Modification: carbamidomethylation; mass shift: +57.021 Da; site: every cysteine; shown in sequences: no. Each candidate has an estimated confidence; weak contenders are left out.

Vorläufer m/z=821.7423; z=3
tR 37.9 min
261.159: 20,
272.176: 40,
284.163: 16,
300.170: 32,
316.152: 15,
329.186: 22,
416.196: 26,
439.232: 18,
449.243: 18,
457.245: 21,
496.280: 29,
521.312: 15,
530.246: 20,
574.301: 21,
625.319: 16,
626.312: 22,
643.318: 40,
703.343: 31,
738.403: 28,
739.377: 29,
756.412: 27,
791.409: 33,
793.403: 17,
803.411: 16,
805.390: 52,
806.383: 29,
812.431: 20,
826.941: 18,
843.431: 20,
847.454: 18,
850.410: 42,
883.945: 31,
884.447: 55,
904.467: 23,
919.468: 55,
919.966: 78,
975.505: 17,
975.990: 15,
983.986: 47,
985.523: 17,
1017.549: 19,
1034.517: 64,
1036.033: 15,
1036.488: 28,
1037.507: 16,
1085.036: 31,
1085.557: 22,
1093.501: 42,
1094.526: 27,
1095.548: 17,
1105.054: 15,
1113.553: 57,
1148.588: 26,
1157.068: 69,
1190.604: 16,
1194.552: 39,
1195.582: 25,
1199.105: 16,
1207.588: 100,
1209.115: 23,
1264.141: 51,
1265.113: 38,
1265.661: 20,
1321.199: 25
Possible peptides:
* VESAPAVTTAQTLTGWFEAQAER	highly likely
PTMs: none; Molecular formula: C108H167N29O37; Theoretical neutral mass: 2462.2078 Da; Matched intensity: 12%; Backbone bonds with an ion: 7 of 22; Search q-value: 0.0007; Protein: Nonribosomal peptide synthetase (mchB, A0A1P8VQ96); Position in protein: 493-515; Taxon: Myxococcus xanthus
Fragment ions:
574.301 y5
703.343 y6
850.410 y7
1036.488 y8
1093.501 y9
1194.552 y10
316.152 b3
1037.507 b11-H2O

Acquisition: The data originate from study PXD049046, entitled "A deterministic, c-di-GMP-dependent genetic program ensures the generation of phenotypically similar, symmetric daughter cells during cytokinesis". The sample analysed here came from Myxococcus xanthus. Sample details: material: cells; treatment: biotin 100 µM and cephalexin 35 µg/ml; time: 4 h; medium: 1% CTT liquid medium; extract: streptavidin enrichment of biotinylated proteins, on-bead tryptic digest. Digested with trypsin. The measurements used Orbitrap Exploris 480 as the mass spectrometer and HCD for fragmentation.